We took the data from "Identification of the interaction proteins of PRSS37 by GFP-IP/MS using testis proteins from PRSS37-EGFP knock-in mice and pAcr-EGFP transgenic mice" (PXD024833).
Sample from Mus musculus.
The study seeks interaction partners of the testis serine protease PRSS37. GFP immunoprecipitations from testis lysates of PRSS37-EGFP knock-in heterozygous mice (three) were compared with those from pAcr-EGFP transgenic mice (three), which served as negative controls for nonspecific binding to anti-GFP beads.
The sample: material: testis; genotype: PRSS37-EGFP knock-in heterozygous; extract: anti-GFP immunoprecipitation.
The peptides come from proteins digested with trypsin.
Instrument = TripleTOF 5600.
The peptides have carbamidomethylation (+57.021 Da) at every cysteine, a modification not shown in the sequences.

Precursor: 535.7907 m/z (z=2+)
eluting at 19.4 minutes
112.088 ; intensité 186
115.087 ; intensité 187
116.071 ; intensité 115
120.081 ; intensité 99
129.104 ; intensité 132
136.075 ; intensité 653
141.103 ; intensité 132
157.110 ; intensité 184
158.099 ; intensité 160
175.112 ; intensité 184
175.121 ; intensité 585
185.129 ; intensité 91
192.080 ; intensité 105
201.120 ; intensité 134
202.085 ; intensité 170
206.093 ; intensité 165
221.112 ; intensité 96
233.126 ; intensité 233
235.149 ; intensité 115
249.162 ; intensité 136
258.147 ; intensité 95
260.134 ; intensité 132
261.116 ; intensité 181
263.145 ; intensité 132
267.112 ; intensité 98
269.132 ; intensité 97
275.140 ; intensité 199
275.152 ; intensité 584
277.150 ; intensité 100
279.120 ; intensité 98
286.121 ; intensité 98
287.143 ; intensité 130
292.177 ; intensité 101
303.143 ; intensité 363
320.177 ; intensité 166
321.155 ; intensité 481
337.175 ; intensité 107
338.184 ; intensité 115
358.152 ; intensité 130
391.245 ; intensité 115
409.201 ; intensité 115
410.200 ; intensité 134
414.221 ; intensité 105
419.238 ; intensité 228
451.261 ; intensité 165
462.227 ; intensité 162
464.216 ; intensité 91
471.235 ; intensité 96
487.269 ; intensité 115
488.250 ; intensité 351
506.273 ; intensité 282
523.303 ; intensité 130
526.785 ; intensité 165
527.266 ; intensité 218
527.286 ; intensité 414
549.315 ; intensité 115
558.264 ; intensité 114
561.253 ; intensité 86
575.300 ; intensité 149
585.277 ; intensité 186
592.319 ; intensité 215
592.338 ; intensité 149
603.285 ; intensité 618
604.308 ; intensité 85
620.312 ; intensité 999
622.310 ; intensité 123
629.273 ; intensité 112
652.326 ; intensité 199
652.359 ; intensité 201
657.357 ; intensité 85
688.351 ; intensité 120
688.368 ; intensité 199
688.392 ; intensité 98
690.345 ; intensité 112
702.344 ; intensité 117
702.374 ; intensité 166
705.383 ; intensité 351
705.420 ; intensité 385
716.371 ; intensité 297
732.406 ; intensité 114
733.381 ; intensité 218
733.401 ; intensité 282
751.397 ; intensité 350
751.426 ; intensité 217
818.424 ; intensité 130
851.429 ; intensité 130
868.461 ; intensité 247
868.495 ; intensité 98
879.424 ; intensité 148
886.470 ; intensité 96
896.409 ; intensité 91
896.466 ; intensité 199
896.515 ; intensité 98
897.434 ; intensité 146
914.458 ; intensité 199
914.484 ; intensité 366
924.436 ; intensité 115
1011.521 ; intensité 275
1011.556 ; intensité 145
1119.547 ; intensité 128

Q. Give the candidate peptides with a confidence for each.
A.
#1 RYVSNIYR (confidence 99%)

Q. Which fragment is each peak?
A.
| m/z | ion |
|---|---|
| 112.09 | Imm-R-NH3 |
| 136.08 | Imm-Y |
| 157.11 | y1-H2O |
| 175.12 | y1 |
| 292.18 | a2 |
| 303.14 | b2-NH3 |
| 320.18 | b2 |
| 321.16 | y2-NH3 |
| 338.18 | y2 |
| 391.25 | a3 |
| 419.24 | b3 |
| 451.26 | y3 |
| 464.22 | int(YVSN) |
| 506.27 | b4 |
| 526.79 | precursor-H2O++ |
| 527.29 | precursor-NH3++ |
| 592.32 | a5 |
| 603.29 | b5-NH3 |
| 620.31 | b5 |
| 716.37 | b6-NH3 |
| 733.40 | b6 |
| 751.40 | y6 |
| 879.42 | b7-NH3 |
| 896.47 | b7 |
| 897.43 | y7-NH3 |
| 914.48 | y7 |